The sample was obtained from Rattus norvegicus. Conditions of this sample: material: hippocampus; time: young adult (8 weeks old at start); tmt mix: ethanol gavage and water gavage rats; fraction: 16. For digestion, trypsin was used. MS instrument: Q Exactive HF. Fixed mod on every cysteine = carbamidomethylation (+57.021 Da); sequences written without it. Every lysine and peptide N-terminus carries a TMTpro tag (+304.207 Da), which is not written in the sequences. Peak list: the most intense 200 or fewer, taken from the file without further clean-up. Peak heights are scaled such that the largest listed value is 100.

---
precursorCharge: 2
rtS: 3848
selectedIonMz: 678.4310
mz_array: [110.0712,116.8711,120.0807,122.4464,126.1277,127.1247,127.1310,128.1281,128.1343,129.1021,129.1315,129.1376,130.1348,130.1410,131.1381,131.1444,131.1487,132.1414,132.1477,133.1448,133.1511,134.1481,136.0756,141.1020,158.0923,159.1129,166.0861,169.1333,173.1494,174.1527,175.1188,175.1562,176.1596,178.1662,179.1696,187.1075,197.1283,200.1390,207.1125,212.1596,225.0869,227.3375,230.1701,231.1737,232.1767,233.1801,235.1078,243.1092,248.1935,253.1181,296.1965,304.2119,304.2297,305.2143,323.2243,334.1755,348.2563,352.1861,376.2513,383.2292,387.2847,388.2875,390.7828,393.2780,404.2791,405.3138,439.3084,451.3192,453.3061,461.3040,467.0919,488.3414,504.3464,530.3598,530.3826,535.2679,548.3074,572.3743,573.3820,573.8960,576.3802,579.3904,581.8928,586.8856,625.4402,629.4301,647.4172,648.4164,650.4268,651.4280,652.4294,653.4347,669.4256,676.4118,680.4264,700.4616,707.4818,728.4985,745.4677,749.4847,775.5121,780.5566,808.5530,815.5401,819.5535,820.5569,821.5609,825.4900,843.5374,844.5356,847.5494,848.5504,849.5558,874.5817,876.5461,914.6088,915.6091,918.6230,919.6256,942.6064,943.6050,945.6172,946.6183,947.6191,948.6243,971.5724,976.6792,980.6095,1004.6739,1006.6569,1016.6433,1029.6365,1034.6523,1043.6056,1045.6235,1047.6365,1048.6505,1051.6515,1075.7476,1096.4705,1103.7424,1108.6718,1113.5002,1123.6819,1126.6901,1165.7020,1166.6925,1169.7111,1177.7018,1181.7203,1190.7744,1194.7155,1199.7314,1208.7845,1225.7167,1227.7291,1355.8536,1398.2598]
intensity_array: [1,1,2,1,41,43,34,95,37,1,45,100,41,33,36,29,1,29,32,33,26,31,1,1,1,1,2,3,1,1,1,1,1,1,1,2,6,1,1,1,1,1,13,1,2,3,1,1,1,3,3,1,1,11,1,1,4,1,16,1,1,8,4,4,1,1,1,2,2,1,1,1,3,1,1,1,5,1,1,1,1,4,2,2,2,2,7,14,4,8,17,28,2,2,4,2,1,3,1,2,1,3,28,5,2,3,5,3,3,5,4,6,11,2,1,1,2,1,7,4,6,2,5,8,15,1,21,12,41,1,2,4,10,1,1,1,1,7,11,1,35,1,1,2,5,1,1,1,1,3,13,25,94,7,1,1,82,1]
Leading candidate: AKPVVSF - 90%
Modifications: only the fixed ones
Chemical formula: C52[13C]14H108N10[15N]4O15
Monoisotopic mass: 1354.8470 Da
Error: +0.4 ppm
Share of listed intensity explained: 69%
Backbone bonds with an ion: 5 of 6
Measured neutral mass: 1354.847 Da
Cleavage: one end was not made by the enzyme
Order not fixed by the main ion series: P3-V4
Ions assigned: F immonium at 120.0807; reporter at 126.1277; reporter at 127.1247; reporter at 127.1310; reporter at 128.1281; reporter at 128.1343; reporter at 129.1315; reporter at 129.1376; reporter at 130.1348; reporter at 130.1410; reporter at 131.1381; reporter at 131.1444; reporter at 131.1487; reporter at 132.1414; reporter at 132.1477; reporter at 133.1448; reporter at 133.1511; reporter at 134.1481; y1 at 166.0861; y2-H2O at 235.1078; y2 at 253.1181; PVV internal at 296.1965; whole tag at 305.2143; y3-H2O at 334.1755; a1 at 348.2563; y3 at 352.1861; b1 at 376.2513; PVVS internal at 383.2292; y5 at 548.3074; b6-H2O(2+) at 586.8856; KPV internal at 629.4301; prec-H2O(2+) at 669.4256; KPVV internal at 728.4985; a2 at 780.5566; b2 at 808.5530; a4 at 976.6792; y6 at 980.6095; b4 at 1004.6739; a5 at 1075.7476; b5 at 1103.7424; b6 at 1190.7744; prec at 1355.8536